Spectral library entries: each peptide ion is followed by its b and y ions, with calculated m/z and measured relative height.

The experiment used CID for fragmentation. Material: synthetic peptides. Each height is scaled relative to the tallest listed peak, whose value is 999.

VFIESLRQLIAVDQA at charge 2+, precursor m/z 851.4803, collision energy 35
333.140  240 y3
432.209  60 y4
489.271  20 b4
503.246  300 y5
543.819  20 b9++
576.303  20 b5
600.361  60 b10++
616.330  110 y6
635.880  290 b11++
671.870  30 y12++
685.414  270 b12++
689.387  40 b6
728.412  50 y13++
729.414  40 y7
742.927  140 b13++
801.946  30 y14++
806.956  280 b14++
857.473  10 y8
973.547  50 b8
1013.574  110 y9
1086.631  220 b9
1126.658  50 y10
1199.715  939 b10
1213.690  40 y11
1270.752  310 b11
1342.733  10 y12
1369.820  999 b12
1455.817  20 y13
1484.847  100 b13

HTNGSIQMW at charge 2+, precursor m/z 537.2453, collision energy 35
205.097  480 y1
205.593  50 b4++
305.651  20 b6++
336.138  480 y2
353.157  20 b3
369.680  50 b7++
410.178  20 b4
435.200  280 b8++
464.196  200 y3
497.210  70 b5
577.280  50 y4
610.294  210 b6
664.312  10 y5
721.334  40 y6
738.353  679 b7
835.377  20 y7
869.393  999 b8

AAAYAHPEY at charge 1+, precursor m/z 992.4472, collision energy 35
377.182  30 b4
408.177  50 y3
448.219  40 b5
545.235  70 y4
585.278  999 b6
616.273  50 y5
682.331  30 b7
779.336  50 y6
811.373  160 b8
850.373  50 y7

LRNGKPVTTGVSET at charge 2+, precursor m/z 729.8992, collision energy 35
270.192  50 b2
336.140  20 y3
383.240  20 b7++
384.235  30 b3
433.764  30 b8++
441.257  40 b4
484.288  40 b9++
492.230  20 y5
509.774  30 y10++
512.799  70 b10++
538.285  20 y11++
562.333  300 b11++
569.352  999 b5
593.278  100 y6
595.307  20 y12++
605.849  190 b12++
666.405  40 b6
670.370  909 b13++
673.357  30 y13++
694.325  150 y7
765.473  460 b7
866.521  160 b8
890.447  579 y9
967.568  130 b9
1018.542  10 y10
1024.590  60 b10
1075.563  20 y11
1123.658  150 b11
1189.606  60 y12
1210.690  20 b12

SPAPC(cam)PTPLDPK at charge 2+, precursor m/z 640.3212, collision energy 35
185.092  10 b2
244.166  500 y2
256.129  80 b3
359.193  20 y3
464.234  10 y8++
513.213  639 b5
548.279  260 y10++
569.329  50 y5
596.805  10 y11++
711.313  30 b7
767.430  190 y7
921.450  30 b9
927.460  20 y8
1024.513  270 y9
1036.477  999 b10
1095.550  30 y10

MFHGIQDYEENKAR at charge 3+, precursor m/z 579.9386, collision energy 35
244.651  41 y4++
246.156  41 y2
279.116  41 b2
374.251  41 y3
416.175  163 b3
455.225  408 y7++
473.197  20 b4
561.240  20 b9++
586.281  20 b5
617.337  122 y5
633.310  82 y10++
661.820  999 y11++
714.339  41 b6
730.350  795 y12++
746.379  82 y6
803.884  184 y13++
829.366  163 b7
909.442  20 y7
1024.469  20 y8